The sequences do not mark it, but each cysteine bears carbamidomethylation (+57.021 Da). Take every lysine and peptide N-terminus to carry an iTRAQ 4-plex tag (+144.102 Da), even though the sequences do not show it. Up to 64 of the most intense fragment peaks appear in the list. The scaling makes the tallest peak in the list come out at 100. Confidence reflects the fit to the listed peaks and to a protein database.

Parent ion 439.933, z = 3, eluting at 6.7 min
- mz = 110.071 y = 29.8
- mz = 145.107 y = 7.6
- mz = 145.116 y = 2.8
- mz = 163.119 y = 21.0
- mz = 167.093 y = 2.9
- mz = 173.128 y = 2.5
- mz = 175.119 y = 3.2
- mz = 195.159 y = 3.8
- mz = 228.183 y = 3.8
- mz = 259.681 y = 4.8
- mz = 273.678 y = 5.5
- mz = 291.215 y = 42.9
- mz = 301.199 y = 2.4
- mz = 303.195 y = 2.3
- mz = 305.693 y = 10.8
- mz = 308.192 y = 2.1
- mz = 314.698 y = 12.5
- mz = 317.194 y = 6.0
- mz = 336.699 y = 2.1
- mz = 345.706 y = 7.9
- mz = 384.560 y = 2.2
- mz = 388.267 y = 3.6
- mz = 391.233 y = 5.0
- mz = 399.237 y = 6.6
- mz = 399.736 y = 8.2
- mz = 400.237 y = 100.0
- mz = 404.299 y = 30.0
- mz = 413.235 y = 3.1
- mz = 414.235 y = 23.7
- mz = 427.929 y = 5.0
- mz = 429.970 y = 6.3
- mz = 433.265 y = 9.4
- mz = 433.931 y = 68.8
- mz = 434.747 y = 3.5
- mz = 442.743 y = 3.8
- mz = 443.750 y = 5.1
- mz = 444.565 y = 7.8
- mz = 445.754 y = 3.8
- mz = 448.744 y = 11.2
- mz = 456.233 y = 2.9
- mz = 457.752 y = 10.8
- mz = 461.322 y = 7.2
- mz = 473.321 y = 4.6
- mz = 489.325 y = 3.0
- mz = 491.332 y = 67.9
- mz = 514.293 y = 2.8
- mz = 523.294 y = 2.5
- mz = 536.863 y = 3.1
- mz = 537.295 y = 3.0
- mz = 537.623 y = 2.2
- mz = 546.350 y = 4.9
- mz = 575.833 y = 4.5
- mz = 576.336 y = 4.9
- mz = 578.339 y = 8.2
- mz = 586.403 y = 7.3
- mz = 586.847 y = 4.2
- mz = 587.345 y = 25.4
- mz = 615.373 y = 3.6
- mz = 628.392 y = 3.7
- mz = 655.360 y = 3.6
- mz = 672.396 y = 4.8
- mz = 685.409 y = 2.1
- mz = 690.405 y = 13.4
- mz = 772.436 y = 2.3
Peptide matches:
- KESGHSLK (99%)
Formula: C49[13C]9H100N15[15N]3O16
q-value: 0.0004
From protein: Sorting and assembly machinery component 50 homolog (SAMM50, Q9Y512)
Location: 248-255
Organism: Homo sapiens
Precursor neutral mass: 1316.777 Da
What each peak is: 291.215 [y1 +K], 404.299 [y2 +L], 491.332 [y3 +S], 628.392 [y4 +H], 314.698 [y4 2+], 685.409 [y5 +G], 772.436 [y6 +S], 546.350 [b2 +KE], 273.678 [b2 2+], 317.194 [b3 2+ +S], 690.405 [b4 +G], 345.706 [b4 2+], 414.235 [b5 2+ +H], 457.752 [b6 2+ +S], 514.293 [b7 2+ +L], 473.321 [y3-H2O], 305.693 [y4-H2O 2+], 615.373 [b3-H2O], 308.192 [b3-H2O 2+], 672.396 [b4-H2O], 336.699 [b4-H2O 2+], 448.744 [b6-H2O 2+], 433.931 [precursor-H2O 3+], 110.071 [Imm-H]

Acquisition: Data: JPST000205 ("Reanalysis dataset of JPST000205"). The biological material was derived from Homo sapiens. Sample details: strain: HCT116; material: cells; health: colorectal cancer; itraq mix: metastatic clone (116, 117) vs non-metastatic parent clone (114, 115). The peptides come from proteins digested with trypsin. The mass spectrometer used for acquisition was LTQ Orbitrap Velos.